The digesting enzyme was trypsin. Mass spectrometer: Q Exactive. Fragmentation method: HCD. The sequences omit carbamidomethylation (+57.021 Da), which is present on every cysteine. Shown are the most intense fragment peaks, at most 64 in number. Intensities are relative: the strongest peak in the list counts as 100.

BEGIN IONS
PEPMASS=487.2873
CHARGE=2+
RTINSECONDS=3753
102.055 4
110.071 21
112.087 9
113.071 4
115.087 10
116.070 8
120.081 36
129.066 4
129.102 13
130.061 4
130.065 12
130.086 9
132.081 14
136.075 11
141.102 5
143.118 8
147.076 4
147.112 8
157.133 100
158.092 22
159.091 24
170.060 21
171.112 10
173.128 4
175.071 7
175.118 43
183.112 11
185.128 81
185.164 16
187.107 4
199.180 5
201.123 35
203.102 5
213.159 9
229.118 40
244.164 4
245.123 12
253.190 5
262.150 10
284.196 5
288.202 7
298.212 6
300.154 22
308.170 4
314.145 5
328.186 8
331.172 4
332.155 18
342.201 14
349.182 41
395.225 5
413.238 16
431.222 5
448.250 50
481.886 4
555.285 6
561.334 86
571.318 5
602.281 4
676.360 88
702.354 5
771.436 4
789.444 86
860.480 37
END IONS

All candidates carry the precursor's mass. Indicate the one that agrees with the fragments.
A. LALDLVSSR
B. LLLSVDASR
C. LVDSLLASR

Choice A, LALDLVSSR. Tally of matched b and y ions: 12 for A, 3 for B and 5 for C.

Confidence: high
Annotation:
112.087	immonium R-NH3
147.076	internal-SS-CO
157.133	a2
158.092	y1-NH3
175.071	internal-SS
175.118	y1
185.128	b2
185.164	internal-LV-CO
187.107	internal-VS
201.123	internal-LD-CO
213.159	internal-LV
229.118	internal-LD
245.123	y2-NH3
262.150	y2
298.212	b3
300.154	internal-ALD
328.186	internal-DLV
331.172	y3-H2O
332.155	y3-NH3
342.201	internal-LDL
349.182	y3
395.225	y7 2+
413.238	b4
431.222	y4-NH3
448.250	y4
561.334	y5
676.360	y6
771.436	y7-H2O
789.444	y7
860.480	y8